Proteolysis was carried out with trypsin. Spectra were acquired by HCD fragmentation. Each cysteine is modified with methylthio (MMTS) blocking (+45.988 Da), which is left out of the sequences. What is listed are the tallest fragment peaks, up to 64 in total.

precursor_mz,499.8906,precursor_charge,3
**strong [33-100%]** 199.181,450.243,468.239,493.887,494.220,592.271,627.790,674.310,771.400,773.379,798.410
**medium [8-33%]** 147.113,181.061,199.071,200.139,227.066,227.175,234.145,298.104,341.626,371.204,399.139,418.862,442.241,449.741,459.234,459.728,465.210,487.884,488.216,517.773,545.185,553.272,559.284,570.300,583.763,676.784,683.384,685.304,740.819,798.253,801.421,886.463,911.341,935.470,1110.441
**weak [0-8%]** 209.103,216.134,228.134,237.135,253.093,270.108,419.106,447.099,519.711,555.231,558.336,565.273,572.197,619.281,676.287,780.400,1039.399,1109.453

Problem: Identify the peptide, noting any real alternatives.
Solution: QDACVHDLQAHSK
Confidence in the match: secure, 99%

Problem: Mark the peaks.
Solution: [(147.11, "y1"), (234.15, "y2"), (371.20, "y3"), (442.24, "y4"), (570.30, "y5"), (683.38, "y6"), (798.41, "y7"), (935.47, "y8"), (468.24, "y8^2"), (517.77, "y9^2"), (592.27, "y10^2"), (627.79, "y11^2"), (418.86, "y11^3"), (685.30, "y12^2"), (216.13, "y2-18"), (553.27, "y5-17"), (780.40, "y7-18"), (459.23, "y8-18^2"), (459.73, "y8-17^2"), (583.76, "y10-17^2"), (619.28, "y11-17^2"), (676.78, "y12-17^2"), (227.07, "b2-17"), (298.10, "b3-17"), (447.10, "b4-17"), (545.19, "b5-18"), (341.63, "b6-18^2"), (798.25, "b7-17"), (399.14, "b7-18^2"), (911.34, "b8-17"), (1039.40, "b9-17"), (519.71, "b9-18^2"), (1109.45, "b10-18"), (1110.44, "b10-17"), (555.23, "b10-18^2"), (493.89, "prec-18^3"), (494.22, "prec-17^3"), (209.10, "internal-AH"), (237.14, "internal-VH"), (253.09, "internal-HD"), (450.24, "internal-LQAH")]